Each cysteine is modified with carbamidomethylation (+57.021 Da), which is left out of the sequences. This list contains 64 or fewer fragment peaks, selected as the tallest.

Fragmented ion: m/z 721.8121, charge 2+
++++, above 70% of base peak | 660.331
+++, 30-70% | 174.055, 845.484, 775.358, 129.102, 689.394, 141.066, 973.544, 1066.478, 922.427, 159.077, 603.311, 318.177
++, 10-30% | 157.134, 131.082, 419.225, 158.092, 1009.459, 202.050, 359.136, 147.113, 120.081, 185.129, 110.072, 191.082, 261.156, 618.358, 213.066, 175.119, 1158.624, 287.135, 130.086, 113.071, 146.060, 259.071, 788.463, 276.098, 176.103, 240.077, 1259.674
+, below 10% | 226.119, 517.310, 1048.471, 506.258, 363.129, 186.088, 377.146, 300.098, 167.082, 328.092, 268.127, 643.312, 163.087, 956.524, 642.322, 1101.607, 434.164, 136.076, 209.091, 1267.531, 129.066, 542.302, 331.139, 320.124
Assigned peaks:
147.11	y1
261.16	y2
318.18	y3
419.23	y4
506.26	y5
603.31	y6
660.33	y7
775.36	y8
922.43	y9
1009.46	y10
1066.48	y11
159.08	b2
377.15	b3
434.16	b4
129.10	y1-H2O
130.09	y1-NH3
642.32	y7-H2O
1048.47	y11-H2O
1267.53	y12-NH3
141.07	b2-H2O
359.14	b3-H2O
131.08	a2
276.10	W(diox)G internal
320.12	TW(diox) internal
363.13	W(diox)GS internal
120.08	imm. F
Call: GTW(diox)GSFDGPSTGNK (strong)
Modified residues: dioxidation on W3; Mass error: -0.9 ppm; Share of listed intensity explained: 52%; Cleavages seen: 12 of 13; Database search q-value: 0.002; Observed mass: 1441.610 Da; Order not shown by the fragments: G1-T2

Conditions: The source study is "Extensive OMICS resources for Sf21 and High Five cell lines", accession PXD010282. Species in the dataset: Spodoptera frugiperda and Trichoplusia ni. Peptides were generated by digestion with trypsin. Fragment m/z values are singly charged equivalents where a charge could be assigned, and as recorded otherwise.